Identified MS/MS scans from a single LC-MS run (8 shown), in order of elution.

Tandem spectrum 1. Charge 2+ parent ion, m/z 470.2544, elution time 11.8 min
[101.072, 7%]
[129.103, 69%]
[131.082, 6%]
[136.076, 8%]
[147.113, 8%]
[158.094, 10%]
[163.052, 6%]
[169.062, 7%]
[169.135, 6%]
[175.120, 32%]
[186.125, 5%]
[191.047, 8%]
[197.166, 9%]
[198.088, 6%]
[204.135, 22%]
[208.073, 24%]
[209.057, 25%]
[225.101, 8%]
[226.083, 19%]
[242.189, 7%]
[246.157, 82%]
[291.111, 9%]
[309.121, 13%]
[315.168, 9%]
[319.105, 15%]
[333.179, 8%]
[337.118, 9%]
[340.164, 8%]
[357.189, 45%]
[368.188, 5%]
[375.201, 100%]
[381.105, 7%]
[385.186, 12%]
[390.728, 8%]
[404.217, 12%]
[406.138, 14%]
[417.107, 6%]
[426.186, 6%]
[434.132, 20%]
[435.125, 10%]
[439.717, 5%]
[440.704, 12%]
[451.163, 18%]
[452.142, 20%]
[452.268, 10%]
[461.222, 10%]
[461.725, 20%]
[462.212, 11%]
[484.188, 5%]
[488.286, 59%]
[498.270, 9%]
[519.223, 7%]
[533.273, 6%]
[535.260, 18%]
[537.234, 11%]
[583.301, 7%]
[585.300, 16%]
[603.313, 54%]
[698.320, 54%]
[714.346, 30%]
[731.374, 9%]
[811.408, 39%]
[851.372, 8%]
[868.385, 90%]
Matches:
#1 KLYMAEGK	0.99
Modified residues: none
Protein: Nif11 domain-containing protein (C3Y92_17840, A0A4P6HP05)
Annotation: y1-H2O = 129.103, immonium Y = 136.076, y1 = 147.113, y2-H2O = 186.125, y2 = 204.135, b2 = 242.189, y3-H2O = 315.168, y3 = 333.179, y4 = 404.217, y5 = 535.260, y6 = 698.320, y7 = 811.408

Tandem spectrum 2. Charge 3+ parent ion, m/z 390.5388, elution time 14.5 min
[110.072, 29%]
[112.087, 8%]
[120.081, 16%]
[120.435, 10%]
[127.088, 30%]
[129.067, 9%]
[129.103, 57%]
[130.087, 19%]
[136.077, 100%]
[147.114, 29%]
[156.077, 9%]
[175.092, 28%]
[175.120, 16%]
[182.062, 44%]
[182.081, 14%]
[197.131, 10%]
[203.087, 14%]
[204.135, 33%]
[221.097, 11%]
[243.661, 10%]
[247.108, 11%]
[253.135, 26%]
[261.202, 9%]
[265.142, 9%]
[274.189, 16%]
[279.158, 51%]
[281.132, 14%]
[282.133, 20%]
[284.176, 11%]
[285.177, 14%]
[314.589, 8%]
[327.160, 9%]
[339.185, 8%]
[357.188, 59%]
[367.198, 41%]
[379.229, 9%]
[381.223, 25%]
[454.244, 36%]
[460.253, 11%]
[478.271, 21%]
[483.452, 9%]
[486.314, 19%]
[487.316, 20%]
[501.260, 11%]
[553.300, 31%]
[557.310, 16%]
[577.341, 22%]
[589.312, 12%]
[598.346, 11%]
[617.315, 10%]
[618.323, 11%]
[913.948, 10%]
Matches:
#1 RAEPYSVYGK	0.99
Modified residues: none
Protein: NADH-quinone oxidoreductase subunit D (nuoD, A0A4P6HLG8)
Annotation: immonium R-NH3 = 112.087, y1-H2O = 129.103, y1-NH3 = 130.087, immonium Y = 136.077, y1 = 147.114, y2 = 204.135, b3-H2O = 339.185, b3 = 357.188, y3 = 367.198, b4 = 454.244, y5 = 553.300, a5 = 589.312, b5 = 617.315

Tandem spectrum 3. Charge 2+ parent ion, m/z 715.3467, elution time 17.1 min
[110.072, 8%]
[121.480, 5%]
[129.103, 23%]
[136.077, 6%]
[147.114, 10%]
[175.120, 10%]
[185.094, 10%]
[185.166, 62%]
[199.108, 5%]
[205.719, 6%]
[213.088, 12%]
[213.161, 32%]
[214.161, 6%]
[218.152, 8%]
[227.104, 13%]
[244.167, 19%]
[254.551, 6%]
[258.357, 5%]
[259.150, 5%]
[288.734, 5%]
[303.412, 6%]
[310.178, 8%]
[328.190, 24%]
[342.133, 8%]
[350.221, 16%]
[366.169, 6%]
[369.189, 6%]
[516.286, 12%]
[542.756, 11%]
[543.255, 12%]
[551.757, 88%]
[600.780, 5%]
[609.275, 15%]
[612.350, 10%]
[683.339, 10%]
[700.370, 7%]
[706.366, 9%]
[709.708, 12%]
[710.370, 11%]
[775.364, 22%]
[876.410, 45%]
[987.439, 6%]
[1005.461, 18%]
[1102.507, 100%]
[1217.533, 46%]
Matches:
#1 VLDPETNEEVER	0.99
Modified residues: none
Protein: AMP-binding protein (C3Y92_09035, A0A4P6HJQ8)
Annotation: y1 = 175.120, internal DP-CO = 185.094, a2 = 185.166, internal PE-CO = 199.108, internal DP = 213.088, b2 = 213.161, internal PE = 227.104, b3-H2O = 310.178, b3 = 328.190, internal DPE = 342.133, y9-H2O^2 = 542.756, y9-H2O^2 M+1 = 543.255, y9^2 = 551.757, y10^2 = 609.275, y6 = 775.364, y7 = 876.410, y8-H2O = 987.439, y8 = 1005.461, y9 = 1102.507, y10 = 1217.533

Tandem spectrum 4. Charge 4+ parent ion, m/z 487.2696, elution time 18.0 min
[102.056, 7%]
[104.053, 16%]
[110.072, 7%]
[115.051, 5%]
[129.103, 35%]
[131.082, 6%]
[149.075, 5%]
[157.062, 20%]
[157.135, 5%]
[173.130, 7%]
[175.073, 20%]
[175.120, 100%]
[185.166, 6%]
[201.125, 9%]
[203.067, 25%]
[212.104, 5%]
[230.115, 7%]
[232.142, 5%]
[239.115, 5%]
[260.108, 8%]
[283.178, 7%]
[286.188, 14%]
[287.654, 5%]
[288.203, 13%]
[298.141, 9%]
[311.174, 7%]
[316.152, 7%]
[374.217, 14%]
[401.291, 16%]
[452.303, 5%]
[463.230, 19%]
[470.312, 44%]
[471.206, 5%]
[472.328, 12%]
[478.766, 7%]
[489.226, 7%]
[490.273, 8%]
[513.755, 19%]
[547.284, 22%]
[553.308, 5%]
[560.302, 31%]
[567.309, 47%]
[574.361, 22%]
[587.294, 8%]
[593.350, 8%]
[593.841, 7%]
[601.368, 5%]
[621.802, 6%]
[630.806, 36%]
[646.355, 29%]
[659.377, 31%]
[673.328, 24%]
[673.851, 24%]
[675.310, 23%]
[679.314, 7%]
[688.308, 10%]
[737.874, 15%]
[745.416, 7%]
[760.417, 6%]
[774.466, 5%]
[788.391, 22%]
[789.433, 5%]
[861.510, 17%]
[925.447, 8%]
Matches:
#1 LTERPRPEPGPDEALIR	0.90
Modified residues: none
Protein: Dehydrogenase (C3Y92_11375, A0A4P6HR96)
Annotation: immonium E = 102.056, y1 = 175.120, y2 = 288.203, y3 = 401.291, y4 = 472.328, b8^2 = 490.273, b10^2 = 567.309, y5 = 601.368, b13^2 = 737.874

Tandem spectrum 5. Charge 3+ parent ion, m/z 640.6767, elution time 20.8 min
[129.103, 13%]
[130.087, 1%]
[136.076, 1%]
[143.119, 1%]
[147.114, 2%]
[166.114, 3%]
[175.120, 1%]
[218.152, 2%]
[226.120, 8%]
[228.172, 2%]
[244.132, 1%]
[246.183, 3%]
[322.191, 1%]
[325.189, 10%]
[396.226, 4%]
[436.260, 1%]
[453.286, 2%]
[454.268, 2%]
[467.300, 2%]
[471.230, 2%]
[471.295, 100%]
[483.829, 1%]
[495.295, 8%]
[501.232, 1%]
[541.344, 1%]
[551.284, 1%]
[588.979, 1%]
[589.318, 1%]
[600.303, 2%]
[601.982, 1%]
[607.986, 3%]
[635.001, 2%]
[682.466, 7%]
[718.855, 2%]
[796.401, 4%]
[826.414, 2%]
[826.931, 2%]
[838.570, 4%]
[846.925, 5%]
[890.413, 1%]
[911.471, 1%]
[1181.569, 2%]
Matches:
#1 VKTPAEIYKEGDEIEAK	0.90
Modified residues: none
Protein: Small ribosomal subunit protein bS1 (C3Y92_01540, A0A4P6HG13)
Annotation: y1-H2O = 129.103, y1-NH3 = 130.087, immonium Y = 136.076, y1 = 147.114, y2 = 218.152, b2 = 228.172, y5 = 589.318, parent-NH3^3 = 635.001, y14^2 = 796.401, y15^2 = 846.925, y8 = 890.413, y10 = 1181.569

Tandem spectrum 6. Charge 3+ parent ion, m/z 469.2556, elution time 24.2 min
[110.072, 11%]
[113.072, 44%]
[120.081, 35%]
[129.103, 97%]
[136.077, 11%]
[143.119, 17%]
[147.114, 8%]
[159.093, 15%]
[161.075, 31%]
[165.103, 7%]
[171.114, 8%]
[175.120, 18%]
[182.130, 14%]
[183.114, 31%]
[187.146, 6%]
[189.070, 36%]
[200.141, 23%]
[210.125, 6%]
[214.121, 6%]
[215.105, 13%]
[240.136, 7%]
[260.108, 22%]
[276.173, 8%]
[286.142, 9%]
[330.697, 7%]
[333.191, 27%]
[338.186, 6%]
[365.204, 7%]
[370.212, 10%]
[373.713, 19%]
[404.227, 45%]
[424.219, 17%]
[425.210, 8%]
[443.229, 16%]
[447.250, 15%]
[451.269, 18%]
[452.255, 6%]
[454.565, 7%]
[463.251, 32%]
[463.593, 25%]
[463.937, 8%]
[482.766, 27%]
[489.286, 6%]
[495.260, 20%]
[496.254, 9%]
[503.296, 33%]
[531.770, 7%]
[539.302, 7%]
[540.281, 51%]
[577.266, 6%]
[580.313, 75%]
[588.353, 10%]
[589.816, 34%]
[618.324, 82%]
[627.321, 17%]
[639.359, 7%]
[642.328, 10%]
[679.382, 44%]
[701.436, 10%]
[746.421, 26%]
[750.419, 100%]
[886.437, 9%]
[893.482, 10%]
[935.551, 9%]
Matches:
#1 QVVDAFKDVASAR	0.99
Modified residues: none
Protein: Protein HflK (hflK, A0A4P6HPJ5)
Annotation: immonium F = 120.081, internal VA-CO = 143.119, internal VA = 171.114, y1 = 175.120, a2 = 200.141, b2-H2O = 210.125, internal VD = 215.105, internal FK = 276.173, internal VDA = 286.142, y3 = 333.191, y7-NH3^2 = 365.204, y7^2 = 373.713, y4 = 404.227, b4-H2O = 424.219, b4-NH3 = 425.210, b8-H2O^2 = 443.229, y8^2 = 447.250, parent-H2O^3 = 463.251, y9^2 = 482.766, b5-H2O = 495.260, y5 = 503.296, y10-NH3^2 = 531.770, y10^2 = 540.281, y11^2 = 589.816, y6 = 618.324, b6-H2O = 642.328, y7 = 746.421, b8-NH3 = 886.437, y8 = 893.482
Further peaks fit a co-eluting peptide: GMAVELYR [z=2] - b2 = 189.070, b3 = 260.108, y2 = 338.186, y3 = 451.269, y4 = 580.313, y5 = 679.382, y6 = 750.419

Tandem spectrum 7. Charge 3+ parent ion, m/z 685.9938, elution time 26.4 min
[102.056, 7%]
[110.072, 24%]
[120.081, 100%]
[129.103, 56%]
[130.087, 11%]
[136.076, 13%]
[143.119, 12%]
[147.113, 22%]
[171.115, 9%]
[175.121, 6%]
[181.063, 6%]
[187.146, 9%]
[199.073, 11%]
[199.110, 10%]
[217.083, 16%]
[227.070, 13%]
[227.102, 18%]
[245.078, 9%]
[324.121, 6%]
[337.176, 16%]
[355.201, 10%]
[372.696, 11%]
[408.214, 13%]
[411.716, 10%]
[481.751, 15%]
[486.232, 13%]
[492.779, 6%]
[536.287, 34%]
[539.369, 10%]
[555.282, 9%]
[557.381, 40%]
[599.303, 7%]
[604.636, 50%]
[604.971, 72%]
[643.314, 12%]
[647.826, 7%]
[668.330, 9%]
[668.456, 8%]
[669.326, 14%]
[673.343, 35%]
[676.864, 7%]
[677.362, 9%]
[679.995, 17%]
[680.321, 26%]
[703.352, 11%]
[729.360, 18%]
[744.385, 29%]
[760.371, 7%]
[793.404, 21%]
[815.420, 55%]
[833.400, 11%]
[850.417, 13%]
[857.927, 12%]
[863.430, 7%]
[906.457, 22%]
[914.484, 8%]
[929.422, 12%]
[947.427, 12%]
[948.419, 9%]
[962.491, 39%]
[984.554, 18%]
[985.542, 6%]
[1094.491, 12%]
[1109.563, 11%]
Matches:
#1 EDPEKYNAFFAAHGQGFK	0.99
Modified residues: none
Protein: Chaperone protein HtpG (htpG, A0A4P6HHB8)
Annotation: a1 = 102.056, immonium H = 110.072, immonium F = 120.081, y1-H2O = 129.103, y1-NH3 = 130.087, immonium Y = 136.076, y1 = 147.113, internal PE-CO = 199.110, a2 = 217.083, b2-H2O = 227.070, internal PE = 227.102, b2 = 245.078, b3-H2O = 324.121, y6^2 = 337.176, internal PEK = 355.201, y7^2 = 372.696, y8^2 = 408.214, y9^2 = 481.751, y5 = 536.287, y10^2 = 555.282, y16^3 = 604.636, y16^3 M+1 = 604.971, y12^2 = 647.826, y6 = 673.343, parent-H2O^3 = 679.995, parent-NH3^3 = 680.321, y13^2 = 729.360, y7 = 744.385, y14^2 = 793.404, y8 = 815.420, y15^2 = 857.927, y16^2 = 906.457, b8 = 947.427, y9 = 962.491, b9 = 1094.491, y10 = 1109.563

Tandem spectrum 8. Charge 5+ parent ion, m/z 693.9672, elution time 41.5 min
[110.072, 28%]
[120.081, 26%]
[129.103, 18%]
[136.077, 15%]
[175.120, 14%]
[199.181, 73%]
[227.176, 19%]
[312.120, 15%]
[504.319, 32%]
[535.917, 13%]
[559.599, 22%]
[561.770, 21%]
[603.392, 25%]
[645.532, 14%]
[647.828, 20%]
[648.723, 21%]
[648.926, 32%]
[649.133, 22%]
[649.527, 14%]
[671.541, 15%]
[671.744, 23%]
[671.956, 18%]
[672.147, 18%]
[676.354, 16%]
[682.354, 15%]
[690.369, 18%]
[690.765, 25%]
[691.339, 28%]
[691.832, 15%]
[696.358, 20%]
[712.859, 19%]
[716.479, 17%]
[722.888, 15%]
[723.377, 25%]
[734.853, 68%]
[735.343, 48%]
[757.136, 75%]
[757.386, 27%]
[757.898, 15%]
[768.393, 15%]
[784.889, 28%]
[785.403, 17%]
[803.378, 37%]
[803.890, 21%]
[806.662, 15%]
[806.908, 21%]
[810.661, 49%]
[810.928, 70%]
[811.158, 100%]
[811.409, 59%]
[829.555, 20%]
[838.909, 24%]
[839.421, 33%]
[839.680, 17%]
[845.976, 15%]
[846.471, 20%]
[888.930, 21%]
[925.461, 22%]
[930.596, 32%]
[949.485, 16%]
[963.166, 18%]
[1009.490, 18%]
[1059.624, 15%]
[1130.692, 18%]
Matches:
#1 IISQHIADRTPFPTIVAHSFAEAEAAMTERR	0.90
Modified residues: none
Protein: Two-component system response regulator (C3Y92_07975, A0A4P6HJ97)
Annotation: immonium H = 110.072, immonium F = 120.081, y1 = 175.120, a2 = 199.181, b2 = 227.176, y14^3 = 535.917, y15^3 = 559.599, b12^2 = 690.369, y12^2 = 691.339, y19^3 = 696.358, y13^2 = 734.853, y14^2 = 803.378, y22^3 = 811.409, y15^2 = 838.909, b15^2 = 845.976, b15^2 M+1 = 846.471, y25^3 = 925.461, y26^3 = 963.166

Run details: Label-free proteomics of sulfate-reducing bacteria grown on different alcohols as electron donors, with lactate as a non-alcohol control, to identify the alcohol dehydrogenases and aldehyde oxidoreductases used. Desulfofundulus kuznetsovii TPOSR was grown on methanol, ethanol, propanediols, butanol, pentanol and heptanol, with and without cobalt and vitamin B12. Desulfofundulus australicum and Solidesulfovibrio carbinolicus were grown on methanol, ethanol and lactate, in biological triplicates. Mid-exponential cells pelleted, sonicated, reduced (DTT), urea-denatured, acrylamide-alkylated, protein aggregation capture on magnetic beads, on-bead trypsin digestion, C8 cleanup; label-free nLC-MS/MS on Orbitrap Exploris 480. Digestion: trypsin. Spectra from Orbitrap Exploris 480, fragmentation method HCD.